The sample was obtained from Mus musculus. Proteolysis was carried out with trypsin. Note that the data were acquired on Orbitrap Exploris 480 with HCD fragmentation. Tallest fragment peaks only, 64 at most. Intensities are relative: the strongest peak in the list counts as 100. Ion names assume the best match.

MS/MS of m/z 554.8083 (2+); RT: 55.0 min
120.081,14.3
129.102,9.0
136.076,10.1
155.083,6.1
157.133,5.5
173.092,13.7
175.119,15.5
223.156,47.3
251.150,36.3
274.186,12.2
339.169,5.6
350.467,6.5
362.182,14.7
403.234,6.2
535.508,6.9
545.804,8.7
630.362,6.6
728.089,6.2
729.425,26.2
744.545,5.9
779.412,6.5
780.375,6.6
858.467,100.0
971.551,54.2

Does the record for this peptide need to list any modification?
The answer is no.

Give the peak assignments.
175.119 -> y1 +R; 274.186 -> y2 +V; 403.234 -> y3 +E; 630.362 -> y5 +QV; 729.425 -> y6 +V; 858.467 -> y7 +E; 971.551 -> y8 +L; 251.150 -> b2 +HL; 362.182 -> b3-H2O; 223.156 -> a2; 545.804 -> prec-H2O++

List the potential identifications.
HLEVQVEVR
Certainty: firm

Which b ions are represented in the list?
b2.

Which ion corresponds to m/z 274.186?
The annotation at m/z 274.186 is y2, which stands for the last 2 residues (VR), charge 1+.

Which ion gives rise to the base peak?
m/z 858.467, ion y7, the last 7 residues (EVQVEVR), charge 1+.

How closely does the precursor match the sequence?
Taking 554.8091 as the calculated m/z, the error equals -1.5 ppm.